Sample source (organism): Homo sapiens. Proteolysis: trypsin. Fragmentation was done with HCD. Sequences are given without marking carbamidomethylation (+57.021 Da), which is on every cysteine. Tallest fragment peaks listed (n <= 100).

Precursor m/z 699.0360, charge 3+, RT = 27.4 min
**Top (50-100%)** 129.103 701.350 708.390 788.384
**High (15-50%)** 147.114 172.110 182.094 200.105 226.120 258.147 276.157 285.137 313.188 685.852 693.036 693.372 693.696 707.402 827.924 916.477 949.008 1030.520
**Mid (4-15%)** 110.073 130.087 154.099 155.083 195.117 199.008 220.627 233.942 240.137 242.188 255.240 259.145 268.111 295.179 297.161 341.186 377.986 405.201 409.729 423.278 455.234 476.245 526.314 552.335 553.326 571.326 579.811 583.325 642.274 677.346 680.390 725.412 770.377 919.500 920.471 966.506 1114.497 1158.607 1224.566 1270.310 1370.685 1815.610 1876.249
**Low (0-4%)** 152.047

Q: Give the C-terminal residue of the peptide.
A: The residue is lysine (K).

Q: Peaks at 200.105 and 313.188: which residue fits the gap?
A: For a gap of 113.083, the match is leucine or isoleucine (L/I), with residue mass 113.084.

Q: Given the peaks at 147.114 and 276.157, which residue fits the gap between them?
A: The step is 129.043; glutamate (E) has residue mass 129.043 and matches it.

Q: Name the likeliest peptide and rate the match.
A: QALKFHPDKNKSPQAEEK
Confidence: firm, 99%

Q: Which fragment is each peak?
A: y1 (147.114), y2 (276.157), y3 (405.201), y6 (701.350), y7 (788.384), y8 (916.477), y9 (1030.520), y10 (1158.607), y10^2+ (579.811), y12 (1370.685), y12^2+ (685.852), y14^2+ (827.924), b2 (200.105), b3 (313.188), b6 (725.412), y1-H2O (129.103), y1-NH3 (130.087), y2-H2O (258.147), y7-H2O (770.377), y12-NH3^2+ (677.346), b2-H2O (182.094), b3-H2O (295.179), b4-H2O (423.278), b5-NH3 (571.326), b6-H2O (707.402), b6-NH3 (708.390), b8-NH3 (920.471), a2 (172.110), p-H2O^3+ (693.036), p-NH3^3+ (693.372), int. PQ (226.120), int. LK (242.188), int. FH (285.137), int. PDK (341.186), int. LKFH (526.314), int. PDKNK (583.325), immonium H (110.073)

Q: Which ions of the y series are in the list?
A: y1, y2, y3, y6, y7, y8, y9, y10, y12 and y14.

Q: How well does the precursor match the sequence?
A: The m/z calculates to 699.0359, so the error is +0.2 ppm.

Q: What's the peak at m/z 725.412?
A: The peak at m/z 725.412 belongs to b6, i.e. the first 6 residues (QALKFH), charge 1+.